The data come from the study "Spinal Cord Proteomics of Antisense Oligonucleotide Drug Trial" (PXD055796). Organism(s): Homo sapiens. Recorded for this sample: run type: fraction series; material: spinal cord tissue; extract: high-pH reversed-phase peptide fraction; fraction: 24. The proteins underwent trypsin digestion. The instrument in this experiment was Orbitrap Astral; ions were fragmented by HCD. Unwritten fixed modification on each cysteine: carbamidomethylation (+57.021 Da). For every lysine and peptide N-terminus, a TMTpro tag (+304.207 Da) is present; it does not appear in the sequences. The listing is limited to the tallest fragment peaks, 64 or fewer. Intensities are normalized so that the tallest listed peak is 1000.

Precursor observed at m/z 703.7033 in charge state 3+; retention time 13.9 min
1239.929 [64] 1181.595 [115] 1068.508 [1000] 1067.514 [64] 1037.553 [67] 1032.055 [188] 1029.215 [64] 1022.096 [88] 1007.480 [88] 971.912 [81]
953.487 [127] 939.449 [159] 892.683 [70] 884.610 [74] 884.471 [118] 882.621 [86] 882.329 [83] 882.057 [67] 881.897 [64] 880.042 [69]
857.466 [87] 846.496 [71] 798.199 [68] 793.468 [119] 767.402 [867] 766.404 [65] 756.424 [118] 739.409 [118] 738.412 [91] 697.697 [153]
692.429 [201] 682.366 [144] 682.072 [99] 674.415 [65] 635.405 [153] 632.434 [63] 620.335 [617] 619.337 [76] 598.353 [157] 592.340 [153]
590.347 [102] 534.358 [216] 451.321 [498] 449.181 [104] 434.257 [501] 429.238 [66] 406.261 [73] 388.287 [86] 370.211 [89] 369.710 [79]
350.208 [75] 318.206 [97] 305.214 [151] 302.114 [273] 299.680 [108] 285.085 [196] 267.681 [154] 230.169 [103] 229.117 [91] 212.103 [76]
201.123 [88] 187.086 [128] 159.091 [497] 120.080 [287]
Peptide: EWFWDLATGTM[+15.9949]K
Chance of being right: 99%
Also possible: nothing close
Precursor error: -0.8 ppm | Explained intensity: 73% | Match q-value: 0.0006
Peak labels: {"imm F": 120.080, "imm W": 159.091, "int(DL-CO)": 201.123, "int(DL)": 229.117, "y2-CH4SO 2+": 267.681, "y2 2+": 299.680, "int(WD)": 302.114, "whole tag": 305.214, "y3-CH4SO 2+": 318.206, "y3 2+": 350.208, "y4-H2O 2+": 369.710, "a1": 406.261, "y5 2+": 429.238, "b1": 434.257, "int(FWD)": 449.181, "y1": 451.321, "y2-CH4SO": 534.358, "a2": 592.340, "y2": 598.353, "b2": 620.335, "y3-CH4SO": 635.405, "y3-NH3": 682.366, "y4-CH4SO": 692.429, "parent-H2O 3+": 697.697, "y4-H2O": 738.412, "a3": 739.409, "y4": 756.424, "b3": 767.402, "y5-CH4SO": 793.468, "y5": 857.466, "b4": 953.487, "b5": 1068.508, "b6": 1181.595}